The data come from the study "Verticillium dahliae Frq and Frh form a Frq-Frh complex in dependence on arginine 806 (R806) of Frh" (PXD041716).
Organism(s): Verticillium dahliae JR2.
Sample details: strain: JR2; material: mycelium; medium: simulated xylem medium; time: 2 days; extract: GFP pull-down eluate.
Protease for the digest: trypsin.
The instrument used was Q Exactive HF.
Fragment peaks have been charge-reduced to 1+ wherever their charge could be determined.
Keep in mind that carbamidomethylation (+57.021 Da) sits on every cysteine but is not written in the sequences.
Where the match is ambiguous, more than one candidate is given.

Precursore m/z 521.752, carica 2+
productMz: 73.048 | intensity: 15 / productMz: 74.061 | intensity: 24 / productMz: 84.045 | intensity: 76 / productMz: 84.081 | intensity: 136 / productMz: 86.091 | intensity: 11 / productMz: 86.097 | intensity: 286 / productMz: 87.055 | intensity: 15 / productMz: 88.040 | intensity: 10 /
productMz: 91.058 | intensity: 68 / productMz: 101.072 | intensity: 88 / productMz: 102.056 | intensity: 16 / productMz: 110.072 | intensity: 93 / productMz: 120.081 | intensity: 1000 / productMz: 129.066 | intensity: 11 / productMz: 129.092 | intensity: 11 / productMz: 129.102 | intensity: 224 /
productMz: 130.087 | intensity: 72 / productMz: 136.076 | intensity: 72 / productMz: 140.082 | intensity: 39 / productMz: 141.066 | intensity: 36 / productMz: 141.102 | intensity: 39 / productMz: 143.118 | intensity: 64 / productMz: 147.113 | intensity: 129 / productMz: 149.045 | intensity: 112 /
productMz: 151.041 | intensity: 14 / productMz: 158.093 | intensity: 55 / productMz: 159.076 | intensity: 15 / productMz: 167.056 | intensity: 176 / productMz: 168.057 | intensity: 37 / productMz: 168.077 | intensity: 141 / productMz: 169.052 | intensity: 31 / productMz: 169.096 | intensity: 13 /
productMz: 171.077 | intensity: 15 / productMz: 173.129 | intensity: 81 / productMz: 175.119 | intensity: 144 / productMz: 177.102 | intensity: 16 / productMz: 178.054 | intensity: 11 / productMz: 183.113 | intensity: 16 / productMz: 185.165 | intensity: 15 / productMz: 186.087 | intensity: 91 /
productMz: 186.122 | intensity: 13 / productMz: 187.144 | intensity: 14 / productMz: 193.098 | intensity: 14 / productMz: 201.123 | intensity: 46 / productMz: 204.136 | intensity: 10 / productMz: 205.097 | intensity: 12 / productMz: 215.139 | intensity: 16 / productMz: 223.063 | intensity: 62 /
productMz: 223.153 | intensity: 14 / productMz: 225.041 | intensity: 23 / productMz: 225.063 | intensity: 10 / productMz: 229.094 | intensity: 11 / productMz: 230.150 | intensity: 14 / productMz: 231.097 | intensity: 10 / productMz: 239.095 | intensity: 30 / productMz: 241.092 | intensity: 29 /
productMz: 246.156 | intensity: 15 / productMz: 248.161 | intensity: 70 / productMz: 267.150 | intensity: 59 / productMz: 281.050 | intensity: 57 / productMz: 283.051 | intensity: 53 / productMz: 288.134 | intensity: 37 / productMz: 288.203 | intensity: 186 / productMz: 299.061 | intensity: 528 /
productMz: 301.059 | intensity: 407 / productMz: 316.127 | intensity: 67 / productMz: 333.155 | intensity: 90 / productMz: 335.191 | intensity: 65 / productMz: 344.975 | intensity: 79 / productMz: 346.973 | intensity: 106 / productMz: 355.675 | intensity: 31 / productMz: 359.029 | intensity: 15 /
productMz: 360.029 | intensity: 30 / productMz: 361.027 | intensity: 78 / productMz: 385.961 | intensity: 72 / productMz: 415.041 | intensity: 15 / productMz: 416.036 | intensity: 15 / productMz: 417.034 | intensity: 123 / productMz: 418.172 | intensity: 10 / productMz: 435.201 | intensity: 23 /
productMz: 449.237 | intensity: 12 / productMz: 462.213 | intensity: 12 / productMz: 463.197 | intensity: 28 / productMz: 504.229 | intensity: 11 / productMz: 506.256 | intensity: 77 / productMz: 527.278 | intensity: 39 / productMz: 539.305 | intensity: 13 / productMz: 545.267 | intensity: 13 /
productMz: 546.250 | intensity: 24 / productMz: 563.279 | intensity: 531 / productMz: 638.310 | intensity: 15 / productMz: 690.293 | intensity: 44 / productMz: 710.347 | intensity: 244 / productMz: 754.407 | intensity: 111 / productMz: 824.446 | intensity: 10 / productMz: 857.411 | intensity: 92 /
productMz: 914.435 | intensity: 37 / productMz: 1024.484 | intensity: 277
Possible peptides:
#1 QGFFGGNSTK, 99%
Mods: none
Molecular formula: C46H67N13O15
Share of listed intensity explained: 46%
Backbone bonds with an ion: 9 of 9
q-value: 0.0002
Order not fixed by the main ion series: none
Matched peaks: 147.113 = y_1; 248.161 = y_2; 335.191 = y_3; 449.237 = y_4; 506.256 = y_5; 563.279 = y_6; 710.347 = y_7; 355.675 = y_7++; 857.411 = y_8; 914.435 = y_9; 186.087 = b_2; 333.155 = b_3; 129.102 = y_1-H2O; 130.087 = y_1-NH3; 230.150 = y_2-H2O; 545.267 = y_6-H2O; 546.250 = y_6-NH3; 168.077 = b_2-H2O; 316.127 = b_3-NH3; 462.213 = b_4-H2O; 463.197 = b_4-NH3; 690.293 = b_7-H2O; 101.072 = a_1; 158.093 = a_2; 229.094 = internal GGN; 74.061 = Imm-T; 84.045 = Imm-Q-NH3; 84.081 = Imm-K-NH3; 87.055 = Imm-N; 120.081 = Imm-F